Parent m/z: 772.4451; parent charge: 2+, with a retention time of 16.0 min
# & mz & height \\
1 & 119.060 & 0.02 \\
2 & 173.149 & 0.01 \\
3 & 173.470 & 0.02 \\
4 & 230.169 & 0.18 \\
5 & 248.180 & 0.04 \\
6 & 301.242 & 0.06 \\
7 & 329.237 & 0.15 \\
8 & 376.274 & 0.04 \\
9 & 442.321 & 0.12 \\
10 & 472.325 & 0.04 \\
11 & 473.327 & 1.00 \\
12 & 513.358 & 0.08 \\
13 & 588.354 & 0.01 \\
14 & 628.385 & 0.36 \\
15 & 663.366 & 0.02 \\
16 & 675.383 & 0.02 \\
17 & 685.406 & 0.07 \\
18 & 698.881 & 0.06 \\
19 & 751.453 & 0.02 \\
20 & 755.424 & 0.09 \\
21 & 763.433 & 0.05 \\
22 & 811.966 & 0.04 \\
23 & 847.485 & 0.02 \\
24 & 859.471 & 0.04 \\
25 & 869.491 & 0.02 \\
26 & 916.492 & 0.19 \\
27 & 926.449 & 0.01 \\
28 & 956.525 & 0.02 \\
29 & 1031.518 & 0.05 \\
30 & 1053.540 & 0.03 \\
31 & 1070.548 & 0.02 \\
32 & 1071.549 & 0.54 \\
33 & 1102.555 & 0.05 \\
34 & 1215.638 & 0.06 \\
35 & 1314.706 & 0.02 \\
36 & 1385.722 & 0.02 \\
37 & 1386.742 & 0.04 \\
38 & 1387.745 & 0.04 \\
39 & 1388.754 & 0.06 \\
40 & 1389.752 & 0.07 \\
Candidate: [+229.1629]-VLADGPSSDPK[+229.1629]
Posterior probability: 90%
Modified residues: a TMT 6/10/11-plex tag on the N-terminus and a TMT 6/10/11-plex tag on K11; Elemental formula: C62[13C]8H116N14[15N]2O22; Theoretical neutral mass: 1542.8659 Da; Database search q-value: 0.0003; Source protein: 60S ribosomal protein L14-like protein (CTHT_0014490, G0S1R0); Position in protein: 39-49; Stretches of unproven order: P6-S7
Fragment matches: {"376.274": "y1", "473.327": "y2", "588.354": "y3", "675.383": "y4", "859.471": "y6", "916.492": "y7", "1031.518": "y8", "1102.555": "y9", "1215.638": "y10", "329.237": "b1", "442.321": "b2", "513.358": "b3", "628.385": "b4", "685.406": "b5", "869.491": "b7", "956.525": "b8", "1071.549": "b9", "1053.540": "b9-18", "301.242": "a1", "763.433": "p-18^2", "230.169": "cleaved tag"}

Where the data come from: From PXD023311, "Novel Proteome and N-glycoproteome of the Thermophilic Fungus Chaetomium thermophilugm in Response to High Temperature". Material from Thermochaetoides thermophila was analysed. Conditions of this sample: strain: CGMCC 3.17990; material: mycelium; medium: CCM medium; time: 3 days growth; temperature: 30, 50 and 55 °C mixed in one TMT set; fraction: 11. Peptides were generated by digestion with trypsin. Instrument: Q Exactive Plus (fragmentation by HCD).